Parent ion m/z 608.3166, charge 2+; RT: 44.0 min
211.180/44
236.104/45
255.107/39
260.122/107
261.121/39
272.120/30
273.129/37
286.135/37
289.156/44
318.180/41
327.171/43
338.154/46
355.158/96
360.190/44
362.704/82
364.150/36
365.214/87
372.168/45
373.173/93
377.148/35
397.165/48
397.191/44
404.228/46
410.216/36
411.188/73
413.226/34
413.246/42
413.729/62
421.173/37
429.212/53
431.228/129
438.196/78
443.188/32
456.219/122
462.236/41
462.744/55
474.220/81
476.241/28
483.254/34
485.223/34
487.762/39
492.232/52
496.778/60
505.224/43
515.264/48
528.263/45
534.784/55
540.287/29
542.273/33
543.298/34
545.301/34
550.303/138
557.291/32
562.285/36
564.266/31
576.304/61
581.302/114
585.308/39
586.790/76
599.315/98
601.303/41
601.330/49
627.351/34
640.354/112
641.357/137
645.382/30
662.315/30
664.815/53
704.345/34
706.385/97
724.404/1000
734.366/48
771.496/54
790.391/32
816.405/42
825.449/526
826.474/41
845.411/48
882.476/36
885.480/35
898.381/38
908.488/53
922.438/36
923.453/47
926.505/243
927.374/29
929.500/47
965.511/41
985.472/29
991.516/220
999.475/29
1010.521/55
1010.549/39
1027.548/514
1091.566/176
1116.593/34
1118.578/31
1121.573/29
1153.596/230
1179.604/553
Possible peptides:
#1 STTTTPYVAFK, very strong
Molecular formula: C56H86N12O18 | Precursor mass error: +0.3 ppm | Order not fixed by the main ion series: S1-T2, Y7-V8, F10-K11
Interpreted peaks:
365.214,y3
627.351,y5
724.404,y6
362.704,y6++
825.449,y7
413.226,y7++
926.505,y8
1027.548,y9
492.232,b5
922.438,b9
404.228,y7-H2O++
908.488,y8-H2O
1010.521,y9-NH3
272.120,b3-H2O
373.173,b4-H2O
474.220,b5-H2O
599.315,parent-H2O++
318.180,VAF internal
360.190,PYV internal
431.228,PYVA internal

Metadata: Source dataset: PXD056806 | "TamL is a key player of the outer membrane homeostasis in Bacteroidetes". The sample under study is from Flavobacterium johnsoniae. Sample conditions: medium: CYE medium. Digestion enzyme: trypsin. Acquired on timsTOF Pro.